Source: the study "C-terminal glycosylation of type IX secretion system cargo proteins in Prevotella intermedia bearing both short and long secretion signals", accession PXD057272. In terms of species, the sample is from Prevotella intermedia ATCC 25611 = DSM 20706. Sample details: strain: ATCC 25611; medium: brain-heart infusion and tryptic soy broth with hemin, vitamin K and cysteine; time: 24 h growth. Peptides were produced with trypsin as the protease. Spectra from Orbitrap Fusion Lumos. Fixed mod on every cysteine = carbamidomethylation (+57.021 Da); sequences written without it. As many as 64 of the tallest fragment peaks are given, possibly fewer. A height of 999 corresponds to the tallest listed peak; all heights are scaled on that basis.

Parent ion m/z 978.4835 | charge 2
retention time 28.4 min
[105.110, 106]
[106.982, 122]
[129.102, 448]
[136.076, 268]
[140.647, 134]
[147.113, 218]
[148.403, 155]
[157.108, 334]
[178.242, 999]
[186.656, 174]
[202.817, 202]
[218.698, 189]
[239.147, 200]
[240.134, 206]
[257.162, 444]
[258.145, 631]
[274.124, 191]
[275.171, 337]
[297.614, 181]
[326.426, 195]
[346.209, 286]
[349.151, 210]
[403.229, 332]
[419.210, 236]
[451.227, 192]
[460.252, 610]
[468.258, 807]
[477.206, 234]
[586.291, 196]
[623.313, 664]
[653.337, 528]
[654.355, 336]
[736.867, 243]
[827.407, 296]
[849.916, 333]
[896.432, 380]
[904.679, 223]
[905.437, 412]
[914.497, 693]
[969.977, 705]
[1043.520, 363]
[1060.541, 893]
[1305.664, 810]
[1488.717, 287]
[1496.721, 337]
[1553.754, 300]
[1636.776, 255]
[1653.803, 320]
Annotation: 147.113 [y1], 275.171 [y2], 346.209 [y3], 403.229 [y4], 460.252 [y5], 623.313 [y6], 896.432 [y8], 1488.717 [y13], 468.258 [b4], 654.355 [b6], 1060.541 [b9], 1496.721 [b12], 1553.754 [b13], 905.437 [b16²⁺], 129.102 [y1-H2O], 257.162 [y2-H2O], 258.145 [y2-NH3], 451.227 [b4-NH3], 1043.520 [b9-NH3], 969.977 [precursor-NH3²⁺], 274.124 [CI internal], 349.151 [YGGA internal], 136.076 [imm Y]
Peptide call: RPVDVSKYDCIYGGAQK
How sure: 0.99
Chemical formula: C85H134N24O27S | Calculated mass: 1954.9571 Da | Error: -2.4 ppm | Cleavages seen: 9 of 16 | Protein match: Phosphoserine aminotransferase (serC, A0A2D3L5L3) | Location: 174-190 | Organism: Prevotella intermedia | Neutral mass: 1954.952 Da